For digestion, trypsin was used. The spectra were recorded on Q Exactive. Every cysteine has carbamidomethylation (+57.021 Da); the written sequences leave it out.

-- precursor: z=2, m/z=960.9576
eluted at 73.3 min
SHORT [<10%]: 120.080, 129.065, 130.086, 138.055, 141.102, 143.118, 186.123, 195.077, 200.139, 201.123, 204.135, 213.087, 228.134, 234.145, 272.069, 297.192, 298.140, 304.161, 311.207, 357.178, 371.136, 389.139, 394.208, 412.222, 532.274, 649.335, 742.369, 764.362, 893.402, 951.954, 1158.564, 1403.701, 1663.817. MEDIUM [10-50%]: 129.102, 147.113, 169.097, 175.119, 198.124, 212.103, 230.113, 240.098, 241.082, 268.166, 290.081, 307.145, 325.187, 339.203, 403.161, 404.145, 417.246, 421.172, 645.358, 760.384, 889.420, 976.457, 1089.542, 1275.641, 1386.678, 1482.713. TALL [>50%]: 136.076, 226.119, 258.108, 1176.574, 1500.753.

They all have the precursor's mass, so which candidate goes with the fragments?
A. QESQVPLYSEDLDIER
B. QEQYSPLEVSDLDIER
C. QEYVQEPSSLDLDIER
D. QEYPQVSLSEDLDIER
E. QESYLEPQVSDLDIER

Option D, QEYPQVSLSEDLDIER.

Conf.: probable
Fragment assignments: Imm-Y at 136.076; y1+ at 175.119; PQ-CO internal at 198.124; QV-CO internal at 200.139; SL internal at 201.123; PQ internal at 226.119; QV internal at 228.134; a2+ at 230.113; b2-H2O+ at 240.098; b2-NH3+ at 241.082; b2+ at 258.108; y2+ at 304.161; PQV internal at 325.187; b3-H2O+ at 403.161; b3-NH3+ at 404.145; PQVS internal at 412.222; y3+ at 417.246; b3+ at 421.172; y4+ at 532.274; y5+ at 645.358; y6-H2O+ at 742.369; y6+ at 760.384; y7+ at 889.420; precursor-H2O++ at 951.954; y8+ at 976.457; y9+ at 1089.542; y10-H2O+ at 1158.564; y10+ at 1176.574; y11+ at 1275.641; y12-NH3+ at 1386.678; y12+ at 1403.701; y13+ at 1500.753; y14+ at 1663.817